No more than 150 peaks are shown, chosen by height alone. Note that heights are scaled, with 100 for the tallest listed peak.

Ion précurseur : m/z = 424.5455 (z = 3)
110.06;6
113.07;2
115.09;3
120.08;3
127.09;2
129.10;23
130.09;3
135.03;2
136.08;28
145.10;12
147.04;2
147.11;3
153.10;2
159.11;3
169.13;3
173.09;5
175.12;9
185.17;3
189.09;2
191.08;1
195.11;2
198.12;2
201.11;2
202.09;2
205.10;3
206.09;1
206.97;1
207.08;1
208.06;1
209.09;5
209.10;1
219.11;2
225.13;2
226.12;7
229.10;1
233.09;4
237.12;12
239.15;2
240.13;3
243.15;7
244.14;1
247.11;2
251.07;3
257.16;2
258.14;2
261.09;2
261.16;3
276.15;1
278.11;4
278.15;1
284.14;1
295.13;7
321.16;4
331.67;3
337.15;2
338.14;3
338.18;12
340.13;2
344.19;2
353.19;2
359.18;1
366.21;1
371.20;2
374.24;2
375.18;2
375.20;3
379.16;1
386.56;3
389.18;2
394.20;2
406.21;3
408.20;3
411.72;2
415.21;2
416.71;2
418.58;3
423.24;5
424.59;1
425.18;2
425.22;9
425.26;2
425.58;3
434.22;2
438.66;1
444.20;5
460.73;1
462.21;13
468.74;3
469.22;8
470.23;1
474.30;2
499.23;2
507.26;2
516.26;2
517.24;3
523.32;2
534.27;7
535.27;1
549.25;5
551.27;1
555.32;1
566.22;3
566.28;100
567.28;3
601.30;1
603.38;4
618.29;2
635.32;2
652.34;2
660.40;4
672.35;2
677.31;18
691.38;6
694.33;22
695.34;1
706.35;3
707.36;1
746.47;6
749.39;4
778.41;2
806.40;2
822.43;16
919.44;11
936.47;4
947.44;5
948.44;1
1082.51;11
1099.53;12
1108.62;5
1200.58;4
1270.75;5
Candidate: ATYNKQPMYR 0.99
Molecular formula: C56H86N16O16S | Monoisotopic mass: 1270.6128 Da | Intensity explained: 54% | Bonds covered: 9 of 9 | Neutral mass: 1270.615 Da | Residues the ladder does not order: none
Ion assignments:
175.12 y1+
338.18 y2+
469.22 y3+
566.28 y4+
694.33 y5+
822.43 y6+
411.72 y6++
936.47 y7+
468.74 y7++
1099.53 y8+
1200.58 y9+
173.09 b2+
706.35 b6+
321.16 y2-NH3+
677.31 y5-NH3+
919.44 y7-NH3+
1082.51 y8-NH3+
145.10 a2+
198.12 int(QP-CO)
201.11 int(PM-CO)
226.12 int(QP)
229.10 int(PM)
243.15 int(NK)
257.16 int(KQ)
278.11 int(YN)
371.20 int(NKQ)
379.16 int(TYN)
406.21 int(YNK)
507.26 int(TYNK)
534.27 int(YNKQ)
136.08 imm Y
470.23 y3+ isotope
535.27 int(YNKQ) isotope
567.28 y4+ isotope
695.34 y5+ isotope

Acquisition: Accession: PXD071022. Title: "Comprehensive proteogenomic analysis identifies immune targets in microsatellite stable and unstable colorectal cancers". The specimen is from Homo sapiens. Sample details: material: primary tumor tissue (colon); clinical group: colorectal adenocarcinoma; extract: HLA class I peptides (W6/32 immunoprecipitation). Was there a digestion step? No, the peptides were measured without protease treatment. Instrument = Orbitrap Ascend.